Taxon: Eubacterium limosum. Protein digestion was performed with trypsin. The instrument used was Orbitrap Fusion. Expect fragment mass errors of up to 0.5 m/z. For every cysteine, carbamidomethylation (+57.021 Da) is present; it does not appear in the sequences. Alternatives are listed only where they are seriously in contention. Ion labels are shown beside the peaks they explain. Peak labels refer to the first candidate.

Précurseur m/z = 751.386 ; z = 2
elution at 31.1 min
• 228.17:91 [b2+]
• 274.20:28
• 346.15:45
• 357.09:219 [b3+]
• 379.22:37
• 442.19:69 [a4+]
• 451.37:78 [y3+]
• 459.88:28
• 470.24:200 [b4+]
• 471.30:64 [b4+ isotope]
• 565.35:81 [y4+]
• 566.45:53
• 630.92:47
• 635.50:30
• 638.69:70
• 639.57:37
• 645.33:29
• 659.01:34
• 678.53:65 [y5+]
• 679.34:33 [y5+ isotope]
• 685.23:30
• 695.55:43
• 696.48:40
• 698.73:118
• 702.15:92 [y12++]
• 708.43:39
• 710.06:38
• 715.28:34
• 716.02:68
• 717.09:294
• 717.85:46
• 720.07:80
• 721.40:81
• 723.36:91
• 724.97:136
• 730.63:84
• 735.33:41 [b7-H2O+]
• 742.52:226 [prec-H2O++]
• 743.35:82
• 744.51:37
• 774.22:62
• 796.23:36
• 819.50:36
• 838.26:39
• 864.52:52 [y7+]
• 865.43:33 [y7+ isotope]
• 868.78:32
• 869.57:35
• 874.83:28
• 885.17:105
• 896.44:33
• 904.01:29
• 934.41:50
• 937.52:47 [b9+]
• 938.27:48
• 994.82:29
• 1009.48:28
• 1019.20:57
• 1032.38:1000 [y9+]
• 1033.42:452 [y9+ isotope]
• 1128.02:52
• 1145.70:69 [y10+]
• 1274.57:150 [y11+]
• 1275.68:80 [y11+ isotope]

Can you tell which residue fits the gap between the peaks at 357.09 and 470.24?
With a residue mass of 113.08, leucine or isoleucine (L/I) matches the gap of 113.15.

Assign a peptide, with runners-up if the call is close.
VQELPADALNFER (prob. 0.99)

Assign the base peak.
m/z 1032.38 is labelled y9+, which refers to the last 9 residues (PADALNFER), charge 1+.

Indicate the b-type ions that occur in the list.
b2, b3, b4 and b9.

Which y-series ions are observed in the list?
y3, y4, y5, y7, y9, y10, y11 and y12.